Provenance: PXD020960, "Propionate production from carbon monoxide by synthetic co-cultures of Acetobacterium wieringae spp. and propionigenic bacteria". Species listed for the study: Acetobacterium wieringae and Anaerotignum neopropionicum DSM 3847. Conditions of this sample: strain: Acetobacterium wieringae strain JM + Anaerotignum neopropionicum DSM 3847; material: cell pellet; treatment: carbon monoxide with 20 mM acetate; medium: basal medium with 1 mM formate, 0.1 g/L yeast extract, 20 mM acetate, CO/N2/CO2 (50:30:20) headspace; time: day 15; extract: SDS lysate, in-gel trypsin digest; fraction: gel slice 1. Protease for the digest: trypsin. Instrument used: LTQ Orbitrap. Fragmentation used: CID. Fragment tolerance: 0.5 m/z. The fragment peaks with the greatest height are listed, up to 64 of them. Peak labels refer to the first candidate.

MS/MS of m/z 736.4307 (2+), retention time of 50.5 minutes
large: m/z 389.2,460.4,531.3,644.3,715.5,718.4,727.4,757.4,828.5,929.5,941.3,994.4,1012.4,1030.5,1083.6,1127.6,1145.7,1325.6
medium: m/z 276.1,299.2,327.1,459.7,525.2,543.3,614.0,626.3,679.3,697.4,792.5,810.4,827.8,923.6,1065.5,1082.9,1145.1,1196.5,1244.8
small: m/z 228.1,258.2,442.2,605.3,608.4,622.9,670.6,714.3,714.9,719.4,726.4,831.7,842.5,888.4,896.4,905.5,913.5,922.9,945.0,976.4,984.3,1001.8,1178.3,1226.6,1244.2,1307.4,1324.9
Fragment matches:
m/z 276.1: y2
m/z 389.2: y3
m/z 460.4: y4
m/z 531.3: y5
m/z 757.4: y7
m/z 828.5: y8
m/z 929.5: y9
m/z 1030.5: y10
m/z 1145.7: y11
m/z 1244.8: y12
m/z 622.9: y12^2
m/z 679.3: y13^2
m/z 228.1: b3
m/z 327.1: b4
m/z 543.3: b6
m/z 715.5: b8
m/z 941.3: b10
m/z 1012.4: b11
m/z 1083.6: b12
m/z 1196.5: b13
m/z 1325.6: b14
m/z 258.2: y2-H2O
m/z 1127.6: y11-H2O
m/z 1226.6: y12-H2O
m/z 614.0: y12-H2O^2
m/z 525.2: b6-H2O
m/z 697.4: b8-H2O
m/z 810.4: b9-H2O
m/z 923.6: b10-H2O
m/z 994.4: b11-H2O
m/z 1065.5: b12-H2O
m/z 299.2: a4
m/z 913.5: a10
m/z 626.3: b7-H2O or y6-H2O
m/z 644.3: y6 or b7
m/z 727.4: precursor-H2O^2
Candidates: {"GGLVDTTALLAALEK": 0.90}
Mods: none | Formula: C65H114N16O22 | Monoisotopic mass: 1470.8294 Da | Precursor mass error: +11.9 ppm | Bonds covered: 12 of 14 | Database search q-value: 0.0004 | Protein match: D-3-phosphoglycerate dehydrogenase (CLNEO_00450, A0A136WHU5) | Organism: Anaerotignum neopropionicum | Observed mass: 1470.847 Da | Order not shown by the fragments: none